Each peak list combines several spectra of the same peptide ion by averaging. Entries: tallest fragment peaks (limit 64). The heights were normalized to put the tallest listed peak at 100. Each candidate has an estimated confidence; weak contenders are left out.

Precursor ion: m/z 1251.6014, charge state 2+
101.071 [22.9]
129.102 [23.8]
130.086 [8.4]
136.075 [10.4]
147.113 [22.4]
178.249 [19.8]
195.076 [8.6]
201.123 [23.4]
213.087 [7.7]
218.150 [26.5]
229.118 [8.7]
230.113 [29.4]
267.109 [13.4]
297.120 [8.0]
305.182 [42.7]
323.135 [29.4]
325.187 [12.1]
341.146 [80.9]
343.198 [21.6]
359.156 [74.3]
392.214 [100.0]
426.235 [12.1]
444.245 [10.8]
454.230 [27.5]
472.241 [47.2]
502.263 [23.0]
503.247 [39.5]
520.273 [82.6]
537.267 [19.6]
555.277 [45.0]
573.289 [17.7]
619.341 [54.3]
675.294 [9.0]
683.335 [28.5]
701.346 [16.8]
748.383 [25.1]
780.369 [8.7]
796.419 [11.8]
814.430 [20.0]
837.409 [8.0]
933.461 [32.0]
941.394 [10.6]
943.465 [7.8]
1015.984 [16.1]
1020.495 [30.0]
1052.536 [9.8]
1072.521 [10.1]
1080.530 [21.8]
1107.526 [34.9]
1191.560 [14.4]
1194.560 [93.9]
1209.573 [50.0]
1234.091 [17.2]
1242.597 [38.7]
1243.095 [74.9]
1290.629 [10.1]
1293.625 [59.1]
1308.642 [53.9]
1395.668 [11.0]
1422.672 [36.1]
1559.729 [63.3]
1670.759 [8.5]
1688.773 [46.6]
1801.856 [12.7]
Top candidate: ETQITQIEHEVSSSGQEVQSSAK (0.99)
Elemental formula: C102H168N30O43
Calculated mass: 2501.1882 Da
Bond coverage: 19 of 22
Source protein: Keratin, type I cytoskeletal 9 (KRT9, P35527)
Residues whose order the peaks leave open: E1-Q3, G15-Q16
Matched peaks:
* 147.113 = y1
* 218.150 = y2
* 305.182 = y3
* 392.214 = y4
* 520.273 = y5
* 619.341 = y6
* 748.383 = y7
* 933.461 = y9
* 1020.495 = y10
* 1107.526 = y11
* 1194.560 = y12
* 1293.625 = y13
* 1422.672 = y14
* 1559.729 = y15
* 780.369 = y15++
* 1688.773 = y16
* 1801.856 = y17
* 1015.984 = y19++
* 1072.521 = y20++
* 359.156 = b3
* 472.241 = b4
* 573.289 = b5
* 701.346 = b6
* 814.430 = b7
* 943.465 = b8
* 1080.530 = b9
* 1209.573 = b10
* 1308.642 = b11
* 1395.668 = b12
* 129.102 = y1-H2O
* 130.086 = y1-NH3
* 201.123 = y2-NH3
* 502.263 = y5-H2O
* 503.247 = y5-NH3
* 1670.759 = y16-H2O
* 213.087 = b2-H2O
* 341.146 = b3-H2O
* 454.230 = b4-H2O
* 555.277 = b5-H2O
* 683.335 = b6-H2O
* 796.419 = b7-H2O
* 1191.560 = b10-H2O
* 1290.629 = b11-H2O
* 444.245 = a4
* 1052.536 = a9
* 1242.597 = precursor-H2O++
* 1243.095 = precursor-NH3++
* 229.118 = int EV
* 230.113 = int TQ
* 267.109 = int EH
* 325.187 = int TQI-H2O
* 343.198 = int TQI
* 101.071 = Imm-Q

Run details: The biological source of the sample is Homo sapiens. For these spectra the fragmentation method was HCD.